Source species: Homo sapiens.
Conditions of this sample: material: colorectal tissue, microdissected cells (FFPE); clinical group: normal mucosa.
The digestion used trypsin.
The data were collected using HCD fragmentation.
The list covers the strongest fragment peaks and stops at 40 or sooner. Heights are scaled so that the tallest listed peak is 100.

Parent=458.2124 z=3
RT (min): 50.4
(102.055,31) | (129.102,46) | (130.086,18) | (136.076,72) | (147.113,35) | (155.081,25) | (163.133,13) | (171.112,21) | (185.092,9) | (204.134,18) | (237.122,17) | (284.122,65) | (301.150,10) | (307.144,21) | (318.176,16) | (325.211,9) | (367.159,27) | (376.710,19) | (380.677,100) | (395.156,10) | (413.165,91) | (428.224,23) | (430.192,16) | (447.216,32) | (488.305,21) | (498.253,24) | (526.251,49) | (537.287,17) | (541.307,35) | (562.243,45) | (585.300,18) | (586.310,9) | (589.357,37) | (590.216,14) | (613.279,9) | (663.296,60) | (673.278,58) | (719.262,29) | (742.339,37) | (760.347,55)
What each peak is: 147.113 = y1 +K, 204.134 = y2 +G, 318.176 = y3 +N, 447.216 = y4 +E, 562.243 = y5 +D, 663.296 = y6 +T, 760.347 = y7 +P, 380.677 = y7 2+, 155.081 = b2 +PG, 284.122 = b3 +E, 413.165 = b4 +E, 526.251 = b5 +L, 613.279 = b6 +S, 129.102 = y1-H2O, 130.086 = y1-NH3, 301.150 = y3-NH3, 430.192 = y4-NH3, 742.339 = y7-H2O, 395.156 = b4-H2O, 498.253 = a5, 185.092 = internal-SP, 102.055 = immonium E
Best hit: PGEELSPTDENGK
Match confidence: confident
Other possibilities: none close
Modified residues: none | Elemental formula: C56H89N15O25 | Monoisotopic mass: 1371.6154 Da | Precursor error: -0.0 ppm | Matched intensity: 63% | Bond coverage: 11 of 12 | Protein match: Aldo-keto reductase family 1 member C3 (AKR1C3, P42330) | Residues the ladder does not order: P1-G2